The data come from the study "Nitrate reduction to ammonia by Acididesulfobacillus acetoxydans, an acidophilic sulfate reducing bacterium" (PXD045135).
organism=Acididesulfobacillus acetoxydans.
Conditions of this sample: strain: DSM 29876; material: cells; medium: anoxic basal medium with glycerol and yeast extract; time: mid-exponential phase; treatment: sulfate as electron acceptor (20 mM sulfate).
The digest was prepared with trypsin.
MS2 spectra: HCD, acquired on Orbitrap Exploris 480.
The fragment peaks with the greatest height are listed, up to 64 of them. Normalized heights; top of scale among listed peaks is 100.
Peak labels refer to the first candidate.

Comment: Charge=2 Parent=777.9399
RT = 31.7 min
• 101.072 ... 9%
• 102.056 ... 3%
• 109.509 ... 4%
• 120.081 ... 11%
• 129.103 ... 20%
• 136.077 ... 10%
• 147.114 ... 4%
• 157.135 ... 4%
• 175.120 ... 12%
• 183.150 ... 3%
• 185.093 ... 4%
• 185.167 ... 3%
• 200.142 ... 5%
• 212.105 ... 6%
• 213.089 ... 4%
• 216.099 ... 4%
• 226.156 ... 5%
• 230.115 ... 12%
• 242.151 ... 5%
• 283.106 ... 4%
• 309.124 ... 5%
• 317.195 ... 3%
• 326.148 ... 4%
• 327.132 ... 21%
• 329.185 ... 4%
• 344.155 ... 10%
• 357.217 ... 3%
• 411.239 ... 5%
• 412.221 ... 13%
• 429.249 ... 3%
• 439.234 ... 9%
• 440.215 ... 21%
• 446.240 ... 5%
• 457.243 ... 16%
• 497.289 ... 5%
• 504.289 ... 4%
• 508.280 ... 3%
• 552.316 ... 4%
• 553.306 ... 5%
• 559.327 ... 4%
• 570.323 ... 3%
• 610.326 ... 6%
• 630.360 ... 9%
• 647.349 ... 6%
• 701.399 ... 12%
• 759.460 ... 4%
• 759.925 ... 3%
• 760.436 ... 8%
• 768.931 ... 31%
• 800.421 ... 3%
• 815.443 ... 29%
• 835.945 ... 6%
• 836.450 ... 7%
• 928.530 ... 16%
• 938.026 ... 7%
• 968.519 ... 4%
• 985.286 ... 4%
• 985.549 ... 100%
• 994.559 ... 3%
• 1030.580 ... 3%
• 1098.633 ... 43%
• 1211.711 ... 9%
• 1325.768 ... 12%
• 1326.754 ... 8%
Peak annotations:
985.549	y10
1098.633	y11
768.931	precursor-H2O++
815.443	y8
440.215	b4-NH3
327.132	b3-NH3
457.243	b4
928.530	y9
701.399	y7
230.115	b2
1325.768	y13
175.120	y1
344.155	b3
439.234	b4-H2O
101.072	a1
1211.711	y12
630.360	y6
610.326	b6-NH3
212.105	b2-H2O
446.240	y4
553.306	b5-NH3
968.519	y10-NH3
559.327	y5
329.185	int TNL
216.099	int TN
326.148	b3-H2O
552.316	b5-H2O
213.089	b2-NH3
317.195	y3
102.056	imm(E)
429.249	a4
570.323	b5
Rank 1: QTNLLGLNAAIEAAR [0.99]
Molecular formula: C66H115N21O22
Monoisotopic mass: 1553.8526 Da
Backbone bonds with an ion: 12 of 14
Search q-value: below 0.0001
Neutral mass: 1553.865 Da
Order taken from the database: Q1-T2